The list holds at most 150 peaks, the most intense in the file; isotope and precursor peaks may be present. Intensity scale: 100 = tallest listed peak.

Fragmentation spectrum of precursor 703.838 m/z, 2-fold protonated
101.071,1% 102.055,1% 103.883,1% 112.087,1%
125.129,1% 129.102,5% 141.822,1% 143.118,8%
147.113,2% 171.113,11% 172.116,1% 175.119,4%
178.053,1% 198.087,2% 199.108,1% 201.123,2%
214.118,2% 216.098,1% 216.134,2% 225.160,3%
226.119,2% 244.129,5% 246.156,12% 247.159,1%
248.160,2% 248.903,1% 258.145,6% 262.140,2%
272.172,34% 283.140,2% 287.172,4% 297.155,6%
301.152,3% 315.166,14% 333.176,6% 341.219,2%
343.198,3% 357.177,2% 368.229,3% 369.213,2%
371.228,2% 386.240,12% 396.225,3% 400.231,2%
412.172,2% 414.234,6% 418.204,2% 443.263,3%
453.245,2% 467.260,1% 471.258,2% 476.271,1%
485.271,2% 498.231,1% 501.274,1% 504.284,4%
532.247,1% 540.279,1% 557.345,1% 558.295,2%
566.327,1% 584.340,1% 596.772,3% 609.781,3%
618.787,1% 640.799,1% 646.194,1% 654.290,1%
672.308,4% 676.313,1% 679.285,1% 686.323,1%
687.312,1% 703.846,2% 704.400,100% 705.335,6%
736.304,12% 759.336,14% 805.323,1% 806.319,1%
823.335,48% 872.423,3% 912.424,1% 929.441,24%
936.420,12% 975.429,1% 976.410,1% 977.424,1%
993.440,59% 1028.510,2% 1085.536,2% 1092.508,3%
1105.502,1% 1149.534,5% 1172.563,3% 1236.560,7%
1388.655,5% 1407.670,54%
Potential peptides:
#1 VASGVGISGM[Oxidation]NGDAR (very strong, 99%)
Mods: oxidation on M10 | Share of listed intensity explained: 55% | Backbone bonds with an ion: 12 of 14 | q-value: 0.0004 | Observed mass: 1405.661 Da | Residues whose order the peaks leave open: V1-A2, G12-D13
Labelled peaks:
993.440  y10
823.335  y8
929.441  y10-CH4SO
759.336  y8-CH4SO
315.166  b4
386.240  a5
246.156  y2
736.304  y7
936.420  y9
171.113  b2
143.118  a2
1236.560  y13
414.234  b5
258.145  b3
297.155  b4-H2O
244.129  int(SGV)
1149.534  y12
175.119  y1
287.172  a4
672.308  y7-CH4SO
1172.563  y13-CH4SO
301.152  int(SGVG)
609.781  y13-H2O++
1092.508  y11
872.423  y9-CH4SO
396.225  b5-H2O
443.263  a6
471.258  b6
412.172  y8++
1028.510  y11-CH4SO
198.087  int(ASG-H2O)
453.245  b6-H2O
226.119  int(SGV-H2O)
418.204  y4
201.123  int(IS)
1085.536  y12-CH4SO
214.118  int(GVG)
532.247  y5
247.159  y2 13C
679.285  y6
618.787  y13++
584.340  b7
172.116  b2 13C
976.410  y10-NH3
566.327  b7-H2O
216.098  int(ASG)
805.323  y8-H2O
975.429  y10-H2O
112.087  R-NH3 immonium

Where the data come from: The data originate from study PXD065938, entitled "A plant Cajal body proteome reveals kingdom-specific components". Material from Nicotiana benthamiana was analysed. Experimental condition: material: leaf nuclear fractions and isolated Cajal bodies; extract: fluorescence-activated sorted nuclei and particles, crosslink reversed; method: label-free, Orbitrap Exploris 480, top20 HCD; pooled peak list. The enzyme used for digestion was trypsin. Multiply charged fragments may be listed at their singly charged m/z, since the data were charge-deconvoluted.